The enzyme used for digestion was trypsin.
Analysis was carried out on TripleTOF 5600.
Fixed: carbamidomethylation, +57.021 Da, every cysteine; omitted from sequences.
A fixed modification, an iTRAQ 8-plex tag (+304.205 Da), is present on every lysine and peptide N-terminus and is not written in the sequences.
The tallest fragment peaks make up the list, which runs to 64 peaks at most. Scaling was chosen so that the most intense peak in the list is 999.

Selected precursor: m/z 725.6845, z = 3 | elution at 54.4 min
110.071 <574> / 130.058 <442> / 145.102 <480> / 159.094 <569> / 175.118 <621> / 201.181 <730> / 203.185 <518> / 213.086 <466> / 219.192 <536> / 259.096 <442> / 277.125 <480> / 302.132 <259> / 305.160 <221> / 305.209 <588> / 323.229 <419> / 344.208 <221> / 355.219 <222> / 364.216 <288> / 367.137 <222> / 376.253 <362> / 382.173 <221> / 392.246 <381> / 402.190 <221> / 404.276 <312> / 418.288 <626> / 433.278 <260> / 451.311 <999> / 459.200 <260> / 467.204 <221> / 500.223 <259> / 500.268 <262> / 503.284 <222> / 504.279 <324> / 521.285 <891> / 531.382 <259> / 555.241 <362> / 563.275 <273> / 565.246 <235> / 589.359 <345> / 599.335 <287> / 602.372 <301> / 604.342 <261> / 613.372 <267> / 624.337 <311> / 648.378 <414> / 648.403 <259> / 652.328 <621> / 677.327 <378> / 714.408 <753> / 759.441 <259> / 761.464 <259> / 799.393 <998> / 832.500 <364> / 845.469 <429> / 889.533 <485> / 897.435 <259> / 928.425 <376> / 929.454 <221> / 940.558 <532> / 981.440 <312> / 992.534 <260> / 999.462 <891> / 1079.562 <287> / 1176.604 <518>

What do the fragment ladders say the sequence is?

With a charge of 3+, the precursor at m/z 725.6845 amounts to 2174.032 Da as a neutral molecule.

Reading the y ions from the C-terminus, with water plus a proton (19.018) as the start:
y1 175.118: +156.100 = R
y(n) 613.372: +438.254 = a gap that this step does not resolve
y(n) 714.408: +101.036 = T
y(n) 992.534: +278.126 = maybe F + M; order not shown
y(n) 1079.562: +87.028 = S
y(n) 1176.604: +97.042 = P
Gap from the last y ion to MH+: 998.43 = a gap that this step does not resolve

b ladder, starting at 1.007 for a proton, read from the N-terminus:
b1 392.246: +391.239 = S with the terminal +304.21
b2 521.285: +129.039 = E
b3 652.328: +131.043 = M
b4 799.393: +147.065 = F
b5 928.425: +129.032 = E
b6 999.462: +71.037 = A

These steps get as far as SEMFEAPS<gap 278.126>T<gap 438.254>R, leaving the gaps open.

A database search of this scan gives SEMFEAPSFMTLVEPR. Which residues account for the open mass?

The gap of 278.126 is FM, calculated 278.109.
The gap of 438.254 is LVEP, calculated 438.248.
The whole peptide comes to 2174.069 Da, against 2174.032 measured.

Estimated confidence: near certain, 99%
Peak labels: b4 (799.393), b2 (521.285), b6 (999.462), y6 (714.408), y1 (175.118), b3 (652.328), y10 (1176.604), y7 (845.469), b1 (392.246), internal PSFMTL (677.327), b5 (928.425), y11^2 (624.337), y9 (1079.562), y5 (613.372), y8 (992.534), b2-18 (503.284)